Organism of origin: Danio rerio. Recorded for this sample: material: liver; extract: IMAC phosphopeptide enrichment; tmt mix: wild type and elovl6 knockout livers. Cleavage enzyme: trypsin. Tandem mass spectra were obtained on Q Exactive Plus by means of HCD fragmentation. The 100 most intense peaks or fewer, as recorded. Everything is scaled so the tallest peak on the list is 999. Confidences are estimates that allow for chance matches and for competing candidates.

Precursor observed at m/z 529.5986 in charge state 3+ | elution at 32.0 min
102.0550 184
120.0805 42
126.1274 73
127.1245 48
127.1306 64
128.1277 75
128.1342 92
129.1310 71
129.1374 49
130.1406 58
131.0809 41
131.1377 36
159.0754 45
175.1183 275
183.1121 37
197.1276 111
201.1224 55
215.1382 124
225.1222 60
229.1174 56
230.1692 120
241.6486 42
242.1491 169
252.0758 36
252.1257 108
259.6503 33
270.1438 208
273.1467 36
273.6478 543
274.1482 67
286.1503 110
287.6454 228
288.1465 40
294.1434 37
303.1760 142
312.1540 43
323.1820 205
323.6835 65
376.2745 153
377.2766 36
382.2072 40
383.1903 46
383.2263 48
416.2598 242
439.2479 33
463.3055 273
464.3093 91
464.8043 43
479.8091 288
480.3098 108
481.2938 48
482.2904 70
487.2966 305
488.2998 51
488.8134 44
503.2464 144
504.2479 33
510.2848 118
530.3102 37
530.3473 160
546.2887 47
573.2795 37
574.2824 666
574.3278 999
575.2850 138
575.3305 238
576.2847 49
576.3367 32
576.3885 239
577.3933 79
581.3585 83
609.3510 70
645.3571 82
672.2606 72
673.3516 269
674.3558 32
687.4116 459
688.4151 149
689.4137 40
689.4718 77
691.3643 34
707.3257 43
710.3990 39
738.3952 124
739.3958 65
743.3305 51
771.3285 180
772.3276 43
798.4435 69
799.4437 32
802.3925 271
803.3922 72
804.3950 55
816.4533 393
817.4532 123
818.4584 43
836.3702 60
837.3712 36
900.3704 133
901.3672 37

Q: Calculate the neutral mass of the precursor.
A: The m/z less the proton mass (1.00728), all multiplied by 3, is 1585.774 Da.

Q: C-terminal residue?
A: Arginine, i.e. R.

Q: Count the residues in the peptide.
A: The peptide has 12 residues.

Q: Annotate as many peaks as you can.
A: 175.1183 is y1 | 303.1760 is y2 | 416.2598 is y3 | 487.2966 is y4 | 574.3278 is y5 | 687.4116 is y6 | 816.4533 is y7 | 672.2606 is b4 | 771.3285 is b5 | 900.3704 is b6 | 286.1503 is y2-NH3 | 798.4435 is y7-H2O | 503.2464 is b3-H3PO4 | 574.2824 is b4-H3PO4 | 673.3516 is b5-H3PO4 | 707.3257 is b5-CH4SO | 802.3925 is b6-H3PO4 | 836.3702 is b6-CH4SO | 743.3305 is a5 | 131.0809 is internal SA-CO | 159.0754 is internal SA | 183.1121 is internal IS-H2O | 201.1224 is internal IS | 229.1174 is internal VE | 242.1491 is internal LQ | 102.0550 is immonium E | 230.1692 is tag ion | 126.1274 is tag reporter | 127.1245 is tag reporter | 127.1306 is tag reporter | 128.1277 is tag reporter | 128.1342 is tag reporter | 129.1310 is tag reporter | 129.1374 is tag reporter | 130.1406 is tag reporter | 131.1377 is tag reporter | 488.2998 is y4 iso1 | 504.2479 is b3-H3PO4 iso1 | 575.2850 is b4-H3PO4 iso1 | 575.3305 is y5 iso1 | 576.2847 is b4-H3PO4 iso2 | 576.3367 is y5 iso2 | 674.3558 is b5-H3PO4 iso1 | 688.4151 is y6 iso1 | 689.4137 is y6 iso2 | 772.3276 is b5 iso1 | 799.4437 is y7-H2O iso1 | 803.3922 is b6-H3PO4 iso1 | 804.3950 is b6-H3PO4 iso2 | 817.4532 is y7 iso1 | 818.4584 is y7 iso2 | 837.3712 is b6-CH4SO iso1 | 901.3672 is b6 iso1

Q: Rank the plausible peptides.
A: (tmt)-M(ox)GS(ph)AVEISALQR [0.99]

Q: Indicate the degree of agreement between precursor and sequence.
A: The computed m/z is 529.5985; the error is therefore +0.1 ppm.

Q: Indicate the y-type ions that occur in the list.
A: y1, y2, y3, y4, y5, y6 and y7.

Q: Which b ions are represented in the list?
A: b4, b5 and b6.

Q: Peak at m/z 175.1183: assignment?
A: The signal at m/z 175.1183 is annotated y1: the last residue (R), charge 1+.